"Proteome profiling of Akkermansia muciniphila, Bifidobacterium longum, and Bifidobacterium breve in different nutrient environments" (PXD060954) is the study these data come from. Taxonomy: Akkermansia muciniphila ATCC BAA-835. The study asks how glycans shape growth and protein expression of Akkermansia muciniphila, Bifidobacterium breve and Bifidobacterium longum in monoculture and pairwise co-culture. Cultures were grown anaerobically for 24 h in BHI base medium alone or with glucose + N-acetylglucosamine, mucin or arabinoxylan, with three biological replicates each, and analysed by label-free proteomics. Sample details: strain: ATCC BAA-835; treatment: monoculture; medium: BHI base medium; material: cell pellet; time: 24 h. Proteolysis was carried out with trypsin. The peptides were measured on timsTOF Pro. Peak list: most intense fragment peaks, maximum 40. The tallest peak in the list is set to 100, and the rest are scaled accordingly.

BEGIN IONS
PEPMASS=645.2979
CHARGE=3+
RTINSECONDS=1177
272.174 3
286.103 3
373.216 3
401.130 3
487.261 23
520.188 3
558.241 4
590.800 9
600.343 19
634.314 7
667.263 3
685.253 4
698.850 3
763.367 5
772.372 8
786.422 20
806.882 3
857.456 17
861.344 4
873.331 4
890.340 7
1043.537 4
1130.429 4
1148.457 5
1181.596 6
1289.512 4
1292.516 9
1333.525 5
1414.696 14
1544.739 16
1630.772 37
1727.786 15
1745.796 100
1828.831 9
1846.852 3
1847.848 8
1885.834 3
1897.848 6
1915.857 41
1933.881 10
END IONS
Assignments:
y14 1745.796
y13 1630.772
y4 487.261
y6 786.422
y5 600.343
y7 857.456
y14-H2O 1727.786
y11 1414.696
p 1933.881
y9++ 590.800
y15-H2O 1828.831
y12++ 772.372
y10++ 634.314
b10 1148.457
y12-H2O++ 763.367
b8-H2O 873.331
internal-FSHW 558.241
y8 1043.537
b6 667.263
y11-H2O++ 698.850
y3 373.216
y13-H2O++ 806.882
y2 272.174
b3-H2O 286.103
b5 520.188
y15 1846.852
Candidates, best first:
1) STDSEFSHWAWINTPR	99%
Modified residues: none; Molecular formula: C87H120N24O27; Precursor error: -1.9 ppm; Intensity explained: 74%; Bonds covered: 14 of 15; Protein: Alkyl hydroperoxide reductase/ Thiol specific antioxidant/ Mal allergen (Amuc_1321, B2UKM2); Order taken from the database: P15-R16